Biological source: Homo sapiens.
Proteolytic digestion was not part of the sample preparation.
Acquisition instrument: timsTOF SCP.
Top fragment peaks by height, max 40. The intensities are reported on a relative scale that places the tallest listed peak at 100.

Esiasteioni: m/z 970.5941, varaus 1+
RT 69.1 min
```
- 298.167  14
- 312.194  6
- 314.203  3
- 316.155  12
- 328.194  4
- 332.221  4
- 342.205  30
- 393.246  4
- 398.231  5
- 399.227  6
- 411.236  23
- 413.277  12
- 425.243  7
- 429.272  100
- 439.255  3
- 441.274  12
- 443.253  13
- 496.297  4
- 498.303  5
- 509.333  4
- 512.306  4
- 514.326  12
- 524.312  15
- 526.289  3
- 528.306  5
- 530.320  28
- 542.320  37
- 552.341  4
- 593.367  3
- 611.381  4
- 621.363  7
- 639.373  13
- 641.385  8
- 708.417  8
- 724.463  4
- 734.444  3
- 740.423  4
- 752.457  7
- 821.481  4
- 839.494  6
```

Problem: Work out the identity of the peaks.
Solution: 312.194 int(TPL); 314.203 y3-H2O; 316.155 int(DVT); 332.221 y3; 342.205 b3; 399.227 int(TPLS); 413.277 a4; 429.272 y4; 441.274 b4; 512.306 y5-H2O; 514.326 a5; 524.312 b5-H2O; 530.320 y5; 542.320 b5; 611.381 y6-H2O; 621.363 b6-H2O; 639.373 b6; 724.463 a7; 734.444 b7-H2O; 752.457 b7; 821.481 b8-H2O; 839.494 b8

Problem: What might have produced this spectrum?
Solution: LLDVTPLSL [0.99]

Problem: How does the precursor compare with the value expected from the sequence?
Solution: That is an error of +12.5 ppm, since the calculated m/z is 970.5819.

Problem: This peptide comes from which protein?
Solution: Heat shock-related 70 kDa protein 2 (HSPA2, P54652), residues 396 to 404; number of other genes with the same peptide: 2.